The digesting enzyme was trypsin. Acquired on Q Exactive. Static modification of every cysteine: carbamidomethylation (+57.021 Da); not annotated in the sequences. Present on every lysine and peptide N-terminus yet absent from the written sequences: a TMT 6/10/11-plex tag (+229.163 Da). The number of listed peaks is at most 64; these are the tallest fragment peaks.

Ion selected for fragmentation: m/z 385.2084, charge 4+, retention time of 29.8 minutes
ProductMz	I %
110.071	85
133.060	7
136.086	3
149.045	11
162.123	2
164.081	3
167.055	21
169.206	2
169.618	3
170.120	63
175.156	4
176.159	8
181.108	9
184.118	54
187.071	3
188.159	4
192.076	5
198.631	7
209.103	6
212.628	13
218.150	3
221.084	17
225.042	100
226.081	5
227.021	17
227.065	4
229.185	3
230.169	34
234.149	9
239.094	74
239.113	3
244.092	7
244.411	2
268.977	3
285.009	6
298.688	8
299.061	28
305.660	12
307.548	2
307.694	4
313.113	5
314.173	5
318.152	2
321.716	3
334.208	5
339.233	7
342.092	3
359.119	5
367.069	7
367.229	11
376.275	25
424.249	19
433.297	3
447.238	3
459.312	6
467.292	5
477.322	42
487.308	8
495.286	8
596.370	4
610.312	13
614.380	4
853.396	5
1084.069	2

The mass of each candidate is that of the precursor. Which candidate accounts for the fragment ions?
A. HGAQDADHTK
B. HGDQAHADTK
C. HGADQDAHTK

C

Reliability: 0.99
Interpreted peaks: H immonium = 110.071; b1++ = 184.118; y2 = 477.322; cleaved tag = 230.169; y1 = 376.275; b2 = 424.249; b4 = 610.312; b2++ = 212.628; b4++ = 305.660; b1 = 367.229; y3-H2O++ = 298.688; b3 = 495.286; GAD internal = 244.092; a1 = 339.233; y2-H2O = 459.312; DQD internal = 359.119; y4-H2O++ = 334.208; b6 = 853.396; a3 = 467.292; y3 = 614.380; y3++ = 307.694; y3-H2O = 596.370